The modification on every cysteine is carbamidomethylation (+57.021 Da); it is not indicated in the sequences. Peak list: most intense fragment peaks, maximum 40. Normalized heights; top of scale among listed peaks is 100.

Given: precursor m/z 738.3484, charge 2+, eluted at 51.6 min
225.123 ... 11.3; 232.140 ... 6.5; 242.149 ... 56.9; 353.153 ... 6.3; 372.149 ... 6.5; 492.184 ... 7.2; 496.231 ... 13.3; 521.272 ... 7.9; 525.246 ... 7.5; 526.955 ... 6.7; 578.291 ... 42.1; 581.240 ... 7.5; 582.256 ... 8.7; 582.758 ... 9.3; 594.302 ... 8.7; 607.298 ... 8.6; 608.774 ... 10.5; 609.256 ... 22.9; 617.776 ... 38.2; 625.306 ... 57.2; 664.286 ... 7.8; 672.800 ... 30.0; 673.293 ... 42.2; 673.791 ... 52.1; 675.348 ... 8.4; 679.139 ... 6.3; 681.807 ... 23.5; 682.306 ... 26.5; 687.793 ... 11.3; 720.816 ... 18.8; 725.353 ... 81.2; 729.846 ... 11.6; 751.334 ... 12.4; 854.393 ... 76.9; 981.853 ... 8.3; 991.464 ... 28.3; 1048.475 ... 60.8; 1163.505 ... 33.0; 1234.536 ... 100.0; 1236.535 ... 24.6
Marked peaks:
1234.536 y12
725.353 y7
854.393 y8
1048.475 y10
242.149 b2
673.791 y13-NH3 2+ M+1
673.293 y13-NH3 2+
578.291 y6
617.776 y12 2+
1163.505 y11
672.800 y13-H2O 2+
991.464 y9
682.306 y13 2+ M+1
681.807 y13 2+
609.256 y12-NH3 2+
496.231 y9 2+
751.334 b7
225.123 b2-NH3
608.774 y12-H2O 2+
582.758 y11 2+ M+1
582.256 y11 2+
521.272 y5
232.140 y2
372.149 internal QADG
Proposed sequence: IQADGHEFGSTTGR
Assignment confidence: 0.99
Mass error: +1.5 ppm | Share of listed intensity explained: 79% | Bonds covered: 10 of 13 | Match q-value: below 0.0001 | Protein: Adenylosuccinate synthetase (purA, Q6MN06) | Position in protein: 292-305 | Measured neutral mass: 1474.682 Da | Order taken from the database: S10-T12, G13-R14

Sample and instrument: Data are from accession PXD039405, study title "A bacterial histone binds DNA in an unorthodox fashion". Conditions of this sample: organism: Bdellovibrio bacteriovorus; material: cells; extract: whole cell extract; method: Q Exactive, HCD, 120 min gradient. Protein cleavage by trypsin. Fragmented by HCD.